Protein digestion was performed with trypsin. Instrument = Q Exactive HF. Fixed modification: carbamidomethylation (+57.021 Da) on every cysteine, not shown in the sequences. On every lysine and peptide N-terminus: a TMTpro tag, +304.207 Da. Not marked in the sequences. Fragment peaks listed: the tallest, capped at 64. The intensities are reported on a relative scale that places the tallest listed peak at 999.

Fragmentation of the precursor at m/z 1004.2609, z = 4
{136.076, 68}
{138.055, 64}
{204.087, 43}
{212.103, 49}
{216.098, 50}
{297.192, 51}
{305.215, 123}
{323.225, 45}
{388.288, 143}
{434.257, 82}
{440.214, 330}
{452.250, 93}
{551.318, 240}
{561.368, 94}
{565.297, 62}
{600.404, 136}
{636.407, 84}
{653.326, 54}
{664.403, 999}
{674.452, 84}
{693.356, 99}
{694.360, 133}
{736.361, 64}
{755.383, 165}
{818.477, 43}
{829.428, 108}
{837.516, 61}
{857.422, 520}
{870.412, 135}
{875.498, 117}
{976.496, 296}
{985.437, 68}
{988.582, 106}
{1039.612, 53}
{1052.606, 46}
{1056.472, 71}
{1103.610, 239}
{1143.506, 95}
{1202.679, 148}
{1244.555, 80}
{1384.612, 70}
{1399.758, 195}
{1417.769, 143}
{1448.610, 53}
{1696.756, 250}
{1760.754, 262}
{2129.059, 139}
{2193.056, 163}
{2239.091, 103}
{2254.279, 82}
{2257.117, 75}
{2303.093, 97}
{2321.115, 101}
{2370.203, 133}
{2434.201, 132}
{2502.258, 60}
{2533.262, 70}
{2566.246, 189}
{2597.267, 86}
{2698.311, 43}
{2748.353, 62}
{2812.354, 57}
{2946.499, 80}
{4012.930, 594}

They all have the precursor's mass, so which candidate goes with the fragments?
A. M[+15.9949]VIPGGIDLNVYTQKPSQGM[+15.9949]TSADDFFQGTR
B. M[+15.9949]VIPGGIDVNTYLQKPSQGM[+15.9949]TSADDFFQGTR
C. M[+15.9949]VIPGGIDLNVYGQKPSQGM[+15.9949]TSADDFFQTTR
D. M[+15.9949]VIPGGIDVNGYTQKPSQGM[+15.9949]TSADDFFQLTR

Best fit: B

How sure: near certain, 99%
What each peak is:
b3 664.40
internal PGGID 440.21
y16 1760.75
y16-CH4SO 1696.76
b2 551.32
b8 1103.61
b11-H2O 1399.76
y6 755.38
y17 2193.06
b9 1202.68
b11 1417.77
y17-CH4SO 2129.06
b3-CH4SO 600.40
y7 870.41
y19-CH4SO 2370.20
y19 2434.20
cleaved tag 305.22
b6 875.50
b7 988.58
y18 2321.12
y18-H2O 2303.09
y10 1143.51
internal QK 561.37
b1 452.25
y20 2597.27
a3 636.41
internal LQK 674.45
b15 2254.28
y11 1244.56
y18-CH4SO 2257.12
y9 1056.47
y20-CH4SO 2533.26
y13-CH4SO 1384.61
y8 985.44
imm(Y) 136.08
y22-CH4SO 2748.35
internal YLQK 837.52
y22 2812.35
b8-CH4SO 1039.61
y13 1448.61
internal NT 216.10
internal PGG 212.10
y21 2698.31
b5 818.48